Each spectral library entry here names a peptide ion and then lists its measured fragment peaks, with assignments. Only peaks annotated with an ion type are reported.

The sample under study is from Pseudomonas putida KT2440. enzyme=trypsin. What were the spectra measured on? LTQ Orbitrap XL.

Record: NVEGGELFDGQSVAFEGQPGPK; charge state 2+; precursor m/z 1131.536
186.123 22 a2
214.118 16 b2
343.157 4 b3
398.239 100 y4
583.318 23 y6
586.242 15 b6
712.362 23 y7
859.435 26 y8
930.468 52 y9
1116.567 43 y11
1301.650 51 y13
1416.673 59 y14
1563.746 59 y15
1676.832 17 y16
Certainty: almost certain, 99%

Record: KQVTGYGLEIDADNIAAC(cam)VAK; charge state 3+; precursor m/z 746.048
477.249 25 y4
548.286 27 y5
619.322 100 y6
732.408 6 y7
734.378 30 b7
846.455 6 y8
847.468 34 b8
961.480 20 y9
976.507 62 b9
1147.528 13 y11
Certainty: almost certain, 99%

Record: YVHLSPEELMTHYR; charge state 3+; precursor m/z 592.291
136.075 31 immonium Y
175.119 18 y1
223.155 9 int HL-CO
235.143 27 a2
251.150 20 int HL
338.181 28 y2
400.196 36 b3
475.237 28 y3
504.915 47 y12+++
576.289 100 y4
588.274 28 y9++
600.311 9 b5
631.796 15 y10++
707.327 91 y5
820.413 17 y6
955.453 16 b8
Certainty: almost certain, 99%